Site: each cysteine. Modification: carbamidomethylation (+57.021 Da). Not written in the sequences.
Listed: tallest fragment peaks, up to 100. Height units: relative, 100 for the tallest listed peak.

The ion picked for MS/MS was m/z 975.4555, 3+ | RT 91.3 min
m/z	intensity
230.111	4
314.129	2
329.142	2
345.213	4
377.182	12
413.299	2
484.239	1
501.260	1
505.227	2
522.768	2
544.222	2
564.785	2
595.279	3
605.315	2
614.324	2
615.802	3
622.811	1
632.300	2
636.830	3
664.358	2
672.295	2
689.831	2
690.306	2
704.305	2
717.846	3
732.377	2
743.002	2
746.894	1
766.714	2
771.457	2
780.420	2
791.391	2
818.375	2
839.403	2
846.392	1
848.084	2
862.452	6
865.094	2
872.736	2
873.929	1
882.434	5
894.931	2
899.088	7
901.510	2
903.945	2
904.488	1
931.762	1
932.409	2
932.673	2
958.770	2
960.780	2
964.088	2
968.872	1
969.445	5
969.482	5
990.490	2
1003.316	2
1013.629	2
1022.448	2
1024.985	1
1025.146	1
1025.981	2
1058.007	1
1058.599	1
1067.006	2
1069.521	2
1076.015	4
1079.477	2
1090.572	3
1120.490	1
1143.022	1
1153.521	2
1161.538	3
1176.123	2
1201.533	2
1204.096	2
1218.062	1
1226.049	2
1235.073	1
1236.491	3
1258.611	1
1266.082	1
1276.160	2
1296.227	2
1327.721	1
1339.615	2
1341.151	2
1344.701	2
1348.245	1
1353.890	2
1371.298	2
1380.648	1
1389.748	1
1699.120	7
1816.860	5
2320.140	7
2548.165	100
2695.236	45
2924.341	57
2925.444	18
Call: TQFPESWLWEEIDLCDKCEIPTK
Posterior probability: 90%
Modified residues: only the fixed ones
Molecular formula: C131H194N30O42S2
Mass error: +1.3 ppm
Explained intensity: 57%
Residues the ladder does not order: T1-Q2, L8-D13, L14-C15, D16-I20, P21-K23
Ion assignments: 345.213 = y3 | 990.490 = y8 | 632.300 = y10++ | 1024.985 = y16++ | 1161.538 = y18++ | 1226.049 = y19++ | 2548.165 = y20 | 2695.236 = y21 | 899.088 = y21+++ | 230.111 = b2 | 377.182 = b3 | 690.306 = b6 | 1266.082 = y20-NH3++ | 1339.615 = y21-NH3++ | 672.295 = b6-H2O | 969.445 = p-H2O+++ | 2924.341 = p

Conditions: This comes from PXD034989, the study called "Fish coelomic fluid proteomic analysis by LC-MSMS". Digest: trypsin. The mass spectrometer used for acquisition was timsTOF Pro.